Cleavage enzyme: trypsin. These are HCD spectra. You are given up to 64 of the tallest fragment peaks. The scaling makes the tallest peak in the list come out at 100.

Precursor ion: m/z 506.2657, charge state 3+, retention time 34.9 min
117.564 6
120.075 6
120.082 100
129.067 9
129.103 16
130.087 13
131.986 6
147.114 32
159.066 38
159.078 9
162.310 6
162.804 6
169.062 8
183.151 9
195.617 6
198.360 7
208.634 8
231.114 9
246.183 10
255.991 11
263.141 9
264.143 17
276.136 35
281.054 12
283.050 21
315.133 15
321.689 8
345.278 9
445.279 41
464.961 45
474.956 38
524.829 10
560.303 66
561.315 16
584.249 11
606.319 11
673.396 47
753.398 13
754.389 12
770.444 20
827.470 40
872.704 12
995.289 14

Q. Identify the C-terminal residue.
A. K (lysine).

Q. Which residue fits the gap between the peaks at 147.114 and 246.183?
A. The step is 99.069; valine (V) has residue mass 99.068 and matches it.

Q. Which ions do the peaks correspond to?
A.
* 147.114 = y1
* 246.183 = y2
* 445.279 = y4
* 560.303 = y5
* 673.396 = y6
* 770.444 = y7
* 827.470 = y8
* 129.067 = b2
* 276.136 = b3
* 129.103 = y1-H2O
* 130.087 = y1-NH3
* 159.078 = internal TG
* 315.133 = internal DAQ
* 120.082 = F immonium

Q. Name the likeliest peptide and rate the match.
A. GAFQTGQGPLDAQVK
ID confidence: near certain, 99%

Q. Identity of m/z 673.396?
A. m/z 673.396 is identified as y6, representing the last 6 residues (LDAQVK), charge 1+.

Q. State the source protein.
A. Dual E2 ubiquitin-conjugating enzyme/E3 ubiquitin-protein ligase BIRC6 (BIRC6, Q9NR09), residues 2824 to 2838.

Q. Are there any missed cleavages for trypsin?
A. No.